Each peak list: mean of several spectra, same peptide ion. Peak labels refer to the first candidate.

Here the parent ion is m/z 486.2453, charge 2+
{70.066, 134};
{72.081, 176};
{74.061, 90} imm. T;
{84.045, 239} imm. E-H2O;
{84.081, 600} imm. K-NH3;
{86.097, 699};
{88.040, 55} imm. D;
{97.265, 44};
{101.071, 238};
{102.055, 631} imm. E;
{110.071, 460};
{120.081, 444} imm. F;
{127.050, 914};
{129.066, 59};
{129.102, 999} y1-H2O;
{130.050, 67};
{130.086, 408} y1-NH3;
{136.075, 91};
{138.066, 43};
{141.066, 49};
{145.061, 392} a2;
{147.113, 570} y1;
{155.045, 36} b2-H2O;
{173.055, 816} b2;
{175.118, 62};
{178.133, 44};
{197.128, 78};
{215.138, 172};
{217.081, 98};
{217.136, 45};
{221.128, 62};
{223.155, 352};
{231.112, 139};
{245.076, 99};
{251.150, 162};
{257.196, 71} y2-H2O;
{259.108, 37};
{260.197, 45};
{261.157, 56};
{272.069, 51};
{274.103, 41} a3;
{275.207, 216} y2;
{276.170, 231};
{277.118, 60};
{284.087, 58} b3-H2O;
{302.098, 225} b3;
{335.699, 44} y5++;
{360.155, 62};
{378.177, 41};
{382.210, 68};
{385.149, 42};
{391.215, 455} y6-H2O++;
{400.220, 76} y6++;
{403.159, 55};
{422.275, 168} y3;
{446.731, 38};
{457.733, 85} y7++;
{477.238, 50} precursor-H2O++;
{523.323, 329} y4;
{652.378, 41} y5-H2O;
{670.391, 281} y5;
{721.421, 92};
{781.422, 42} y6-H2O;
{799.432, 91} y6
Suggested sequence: GDEFTFKK
Est. probability: 99%
Could also be: n/a
Modifications: none
Calculated monoisotopic mass: 970.4760 Da
Share of listed intensity explained: 59%
Cleavages seen: 7 of 7

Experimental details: The sample was prepared from Escherichia coli. The peptide ions were fragmented by HCD.